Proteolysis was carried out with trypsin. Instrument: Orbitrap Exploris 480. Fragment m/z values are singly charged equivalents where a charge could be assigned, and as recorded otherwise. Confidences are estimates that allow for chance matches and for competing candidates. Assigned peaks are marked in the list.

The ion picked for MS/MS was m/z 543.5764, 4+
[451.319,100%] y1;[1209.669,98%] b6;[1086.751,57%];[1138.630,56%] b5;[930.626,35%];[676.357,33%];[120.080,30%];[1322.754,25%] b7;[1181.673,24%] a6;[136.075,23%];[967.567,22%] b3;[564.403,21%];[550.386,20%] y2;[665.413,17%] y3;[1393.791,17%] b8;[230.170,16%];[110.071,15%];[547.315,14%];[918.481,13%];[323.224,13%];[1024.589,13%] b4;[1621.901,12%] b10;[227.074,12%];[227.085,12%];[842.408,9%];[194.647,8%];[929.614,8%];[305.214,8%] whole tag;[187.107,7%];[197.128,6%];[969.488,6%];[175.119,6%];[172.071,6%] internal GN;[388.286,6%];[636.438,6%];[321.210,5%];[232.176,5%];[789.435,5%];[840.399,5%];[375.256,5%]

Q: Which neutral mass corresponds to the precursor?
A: 2170.276 Da, from (m/z − 1.00728) × 4.

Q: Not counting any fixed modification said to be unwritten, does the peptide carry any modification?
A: Yes, as follows: a TMTpro tag on the N-terminus, a TMTpro tag on K3 and a TMTpro tag on K12.

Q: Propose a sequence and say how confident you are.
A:
* (+304.21)-DDK(+304.21)GNAIALDVK(+304.21) (confident, 99%)

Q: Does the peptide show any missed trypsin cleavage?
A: The missed-cleavage count is 1, with no cut after K3.

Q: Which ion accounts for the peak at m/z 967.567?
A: m/z 967.567 corresponds to b3, i.e. the first 3 residues (DDK), charge 1+.